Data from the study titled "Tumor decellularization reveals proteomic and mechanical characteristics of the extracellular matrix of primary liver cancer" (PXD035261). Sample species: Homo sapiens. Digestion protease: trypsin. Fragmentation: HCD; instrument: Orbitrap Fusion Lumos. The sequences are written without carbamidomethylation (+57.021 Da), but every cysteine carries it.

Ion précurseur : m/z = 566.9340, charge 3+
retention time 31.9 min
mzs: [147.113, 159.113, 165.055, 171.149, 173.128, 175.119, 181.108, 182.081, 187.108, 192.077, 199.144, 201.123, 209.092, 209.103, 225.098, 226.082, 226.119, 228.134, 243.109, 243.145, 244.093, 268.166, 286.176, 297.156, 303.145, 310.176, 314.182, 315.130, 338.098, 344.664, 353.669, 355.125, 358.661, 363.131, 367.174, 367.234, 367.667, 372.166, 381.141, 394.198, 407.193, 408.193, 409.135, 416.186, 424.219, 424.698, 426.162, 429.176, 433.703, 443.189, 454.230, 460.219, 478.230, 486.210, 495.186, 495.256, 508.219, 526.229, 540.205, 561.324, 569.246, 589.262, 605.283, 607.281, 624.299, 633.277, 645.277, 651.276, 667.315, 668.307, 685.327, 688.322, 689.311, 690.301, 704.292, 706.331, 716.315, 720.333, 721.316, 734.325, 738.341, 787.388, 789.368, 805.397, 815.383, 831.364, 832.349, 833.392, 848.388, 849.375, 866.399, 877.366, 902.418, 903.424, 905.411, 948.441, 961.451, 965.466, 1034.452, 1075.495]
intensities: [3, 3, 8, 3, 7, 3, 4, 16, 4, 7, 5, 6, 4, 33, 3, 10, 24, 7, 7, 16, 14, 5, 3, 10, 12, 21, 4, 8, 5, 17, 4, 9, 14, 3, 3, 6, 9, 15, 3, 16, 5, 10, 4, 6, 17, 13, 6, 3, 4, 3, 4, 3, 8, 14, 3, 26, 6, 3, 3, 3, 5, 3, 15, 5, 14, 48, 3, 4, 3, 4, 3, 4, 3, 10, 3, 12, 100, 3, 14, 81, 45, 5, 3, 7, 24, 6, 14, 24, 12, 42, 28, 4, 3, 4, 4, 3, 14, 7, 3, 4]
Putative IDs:
1) AHYGGFTVQNEANKY (high)
Modifications: none | Chemical formula: C76H107N21O24 | Precursor mass error: +0.2 ppm | From protein: Fibrinogen beta chain (FGB, P02675) | Cleavage: one end was not made by the enzyme | Order not shown by the fragments: A1-H2
Peak assignments: 182.081 is y1; 310.176 is y2; 424.219 is y3; 495.256 is y4; 624.299 is y5; 738.341 is y6; 866.399 is y7; 433.703 is y7++; 965.466 is y8; 209.103 is b2; 372.166 is b3; 486.210 is b5; 633.277 is b6; 734.325 is b7; 367.667 is b7++; 833.392 is b8; 961.451 is b9; 1075.495 is b10; 407.193 is y3-NH3; 478.230 is y4-NH3; 720.333 is y6-H2O; 721.316 is y6-NH3; 848.388 is y7-H2O; 849.375 is y7-NH3; 424.698 is y7-H2O++; 948.441 is y8-NH3; 716.315 is b7-H2O; 358.661 is b7-H2O++; 815.383 is b8-H2O; 408.193 is b8-H2O++; 181.108 is a2; 605.283 is a6; 706.331 is a7; 805.397 is a8; 173.128 is int(TV-CO); 201.123 is int(TV); 226.082 is int(NE-H2O); 228.134 is int(VQ); 243.109 is int(QN); 243.145 is int(NK); 244.093 is int(NE); 314.182 is int(ANK); 315.130 is int(NEA); 429.176 is int(NEAN); 443.189 is int(QNEA)